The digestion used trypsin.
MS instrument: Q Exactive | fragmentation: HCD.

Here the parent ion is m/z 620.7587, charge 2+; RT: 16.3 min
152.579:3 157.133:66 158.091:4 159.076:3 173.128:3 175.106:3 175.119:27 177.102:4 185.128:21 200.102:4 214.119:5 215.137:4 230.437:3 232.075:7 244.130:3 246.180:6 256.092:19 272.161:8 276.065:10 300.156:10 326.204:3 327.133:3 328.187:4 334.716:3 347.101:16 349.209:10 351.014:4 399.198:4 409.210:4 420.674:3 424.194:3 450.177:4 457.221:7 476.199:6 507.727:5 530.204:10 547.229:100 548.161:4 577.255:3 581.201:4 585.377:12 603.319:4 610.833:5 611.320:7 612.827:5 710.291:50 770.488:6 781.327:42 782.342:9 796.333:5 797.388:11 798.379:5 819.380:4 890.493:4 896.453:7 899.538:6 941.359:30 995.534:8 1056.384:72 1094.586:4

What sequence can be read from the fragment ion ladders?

Precursor m/z 620.7587, charge 2+, neutral mass 1239.503 Da.

y ladder (C-terminus first), start = water + proton (19.018):
y1 175.119: +156.101 = R
y3 450.177: +275.058 = a gap consistent with C(+57.02) + D
y4 547.229: +97.052 = P
y5 710.291: +163.062 = Y
y6 781.327: +71.036 = A
y7 941.359: +160.032 = C(+57.02)
y8 1056.384: +115.025 = D
End of the y ladder to MH+: 184.13 = a gap consistent with A + L/I

b series, reading in from the N-terminus, initial value a proton (1.007):
b2 185.128: +184.121 = a gap consistent with A + L/I
b3 300.156: +115.028 = D

So far the sequence reads {184.121}DC(cam)AYP{275.058}R, with masses in place of the unread parts.

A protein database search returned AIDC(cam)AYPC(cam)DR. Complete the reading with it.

- AI: calculated 184.121, observed 184.121
- C(cam)D: calculated 275.058, observed 275.058
The whole peptide comes to 1239.501 Da, against 1239.503 measured.

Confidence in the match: firm
Annotated peaks: 157.133: a2 | 158.091: y1-17 | 175.119: y1 | 185.128: b2 | 232.075: internal C(cam)A | 272.161: a3 | 276.065: internal DC(cam) | 300.156: b3 | 347.101: internal DC(cam)A | 450.177: y3 | 530.204: y4-17 | 547.229: y4 | 710.291: y5 | 781.327: y6 | 941.359: y7 | 1056.384: y8